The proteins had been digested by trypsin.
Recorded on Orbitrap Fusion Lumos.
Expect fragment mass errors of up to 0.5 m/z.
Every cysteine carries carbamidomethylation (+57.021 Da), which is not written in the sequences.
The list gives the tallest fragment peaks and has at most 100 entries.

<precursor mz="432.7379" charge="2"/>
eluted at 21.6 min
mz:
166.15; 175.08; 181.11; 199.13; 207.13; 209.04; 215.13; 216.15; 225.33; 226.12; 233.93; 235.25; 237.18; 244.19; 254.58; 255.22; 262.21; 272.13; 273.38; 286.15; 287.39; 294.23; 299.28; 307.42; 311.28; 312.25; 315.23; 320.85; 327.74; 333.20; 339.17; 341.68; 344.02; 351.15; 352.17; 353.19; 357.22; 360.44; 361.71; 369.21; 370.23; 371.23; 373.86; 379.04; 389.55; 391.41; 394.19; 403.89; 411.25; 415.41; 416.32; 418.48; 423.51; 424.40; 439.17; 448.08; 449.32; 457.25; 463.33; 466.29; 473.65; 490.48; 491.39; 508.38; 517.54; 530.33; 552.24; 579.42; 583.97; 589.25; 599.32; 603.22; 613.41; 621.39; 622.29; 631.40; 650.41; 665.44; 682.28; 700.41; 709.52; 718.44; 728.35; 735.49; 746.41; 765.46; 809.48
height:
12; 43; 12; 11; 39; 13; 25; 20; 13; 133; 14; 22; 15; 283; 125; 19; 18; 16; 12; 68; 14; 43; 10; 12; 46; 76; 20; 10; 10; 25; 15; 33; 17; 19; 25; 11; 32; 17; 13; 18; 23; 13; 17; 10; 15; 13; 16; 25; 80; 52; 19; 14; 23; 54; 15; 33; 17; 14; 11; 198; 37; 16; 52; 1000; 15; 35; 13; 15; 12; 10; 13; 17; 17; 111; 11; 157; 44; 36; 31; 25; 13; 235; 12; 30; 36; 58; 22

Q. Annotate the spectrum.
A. 175.08 y1 | 226.12 b2-H2O | 244.19 b2 | 254.58 y4^2+ | 294.23 y2-H2O | 311.28 y5^2+ | 312.25 y2 | 357.22 b3 | 411.25 y3 | 491.39 y4-NH3 | 508.38 y4 | 621.39 y5 | 622.29 y5 13C | 718.44 y6-NH3 | 735.49 y6

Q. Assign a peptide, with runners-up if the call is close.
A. ENIPVHR, probability 99%